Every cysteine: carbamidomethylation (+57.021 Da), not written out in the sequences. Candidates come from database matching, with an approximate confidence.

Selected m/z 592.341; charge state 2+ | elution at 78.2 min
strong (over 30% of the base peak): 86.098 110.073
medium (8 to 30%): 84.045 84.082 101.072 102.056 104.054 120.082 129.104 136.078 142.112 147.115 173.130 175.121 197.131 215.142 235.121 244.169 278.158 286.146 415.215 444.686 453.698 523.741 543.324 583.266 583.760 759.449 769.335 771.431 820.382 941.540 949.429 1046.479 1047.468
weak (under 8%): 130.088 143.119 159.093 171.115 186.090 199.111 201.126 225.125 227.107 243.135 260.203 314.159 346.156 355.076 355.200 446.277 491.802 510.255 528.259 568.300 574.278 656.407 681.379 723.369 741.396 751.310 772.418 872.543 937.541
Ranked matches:
1. ELGLDLGLEPK 99%
PTMs: none | Molecular formula: C53H90N12O18 | Theoretical neutral mass: 1182.6496 Da | Bond coverage: 6 of 10 | Measured neutral mass: 1182.667 Da
Assigned peaks: 86.098: imm(L/I); 215.142: a2; 129.104: y1-H2O; 244.169: y2; 147.115: y1; 771.431: y7; 84.082: imm(K-NH3); 941.540: y9; 84.045: imm(E-H2O); 102.056: a1; 543.324: y5; 225.125: b2-H2O; 656.407: y6; 130.088: y1-NH3; 355.200: y3-H2O; 510.255: b5-H2O; 243.135: b2

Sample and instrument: The material is from Homo sapiens. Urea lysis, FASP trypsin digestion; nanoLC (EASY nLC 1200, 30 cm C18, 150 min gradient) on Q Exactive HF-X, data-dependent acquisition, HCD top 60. Conditions of this sample: strain: HK-2; material: cells. Cleaved with trypsin. These are HCD spectra.